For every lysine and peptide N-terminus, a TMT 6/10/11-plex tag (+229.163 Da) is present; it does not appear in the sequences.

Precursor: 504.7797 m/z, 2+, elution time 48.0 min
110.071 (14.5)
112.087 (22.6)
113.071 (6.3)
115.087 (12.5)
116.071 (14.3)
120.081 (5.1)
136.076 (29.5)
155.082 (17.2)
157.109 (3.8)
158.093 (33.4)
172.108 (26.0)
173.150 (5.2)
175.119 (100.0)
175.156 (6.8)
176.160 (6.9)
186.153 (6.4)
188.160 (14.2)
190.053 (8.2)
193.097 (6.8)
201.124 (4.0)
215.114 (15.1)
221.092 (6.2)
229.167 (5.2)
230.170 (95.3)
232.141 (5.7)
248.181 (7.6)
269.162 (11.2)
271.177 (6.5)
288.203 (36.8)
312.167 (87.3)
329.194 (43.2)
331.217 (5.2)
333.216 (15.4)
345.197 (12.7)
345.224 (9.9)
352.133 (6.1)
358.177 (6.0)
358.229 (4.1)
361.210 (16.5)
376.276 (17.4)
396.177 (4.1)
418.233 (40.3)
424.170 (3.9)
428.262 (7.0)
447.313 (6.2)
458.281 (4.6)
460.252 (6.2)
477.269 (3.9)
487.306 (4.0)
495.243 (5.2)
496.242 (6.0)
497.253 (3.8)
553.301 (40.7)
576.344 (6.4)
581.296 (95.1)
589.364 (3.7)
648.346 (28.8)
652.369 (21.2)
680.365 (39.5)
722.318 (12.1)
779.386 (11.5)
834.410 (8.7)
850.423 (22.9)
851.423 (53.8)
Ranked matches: {"MGYVPGR": "99%"}
PTMs: only the fixed ones | Molecular formula: C42[13C]4H74N11[15N]O11S | Mass error: +2.3 ppm | Bond coverage: 6 of 6 | From protein: Tuftelin-interacting protein 11 (TFIP11, Q9UBB9) | Location: 160-166 | Species: Homo sapiens | Residues the ladder does not order: none
Peak identities:
* 175.119 = y1
* 230.170 = intact tag
* 581.296 = b3
* 312.167 = y3-NH3
* 329.194 = y3
* 553.301 = a3
* 418.233 = b2
* 680.365 = b4
* 158.093 = y1-NH3
* 136.076 = Imm-Y
* 648.346 = y6
* 112.087 = Imm-R-NH3
* 652.369 = a4
* 155.082 = PG internal
* 361.210 = b1
* 333.216 = a1
* 215.114 = y2-NH3
* 428.262 = y4
* 193.097 = GY-CO internal
* 221.092 = GY internal
* 232.141 = y2
* 157.109 = y1-H2O

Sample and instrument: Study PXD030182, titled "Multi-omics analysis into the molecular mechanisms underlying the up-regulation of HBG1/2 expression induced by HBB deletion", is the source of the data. Derived from Homo sapiens. Sample details: strain: HUDEP2; material: cells; mixed conditions: wild type and HBB knockout. Cleaved with trypsin. The peptide ions were fragmented by HCD; the mass spectrometer was LTQ Orbitrap.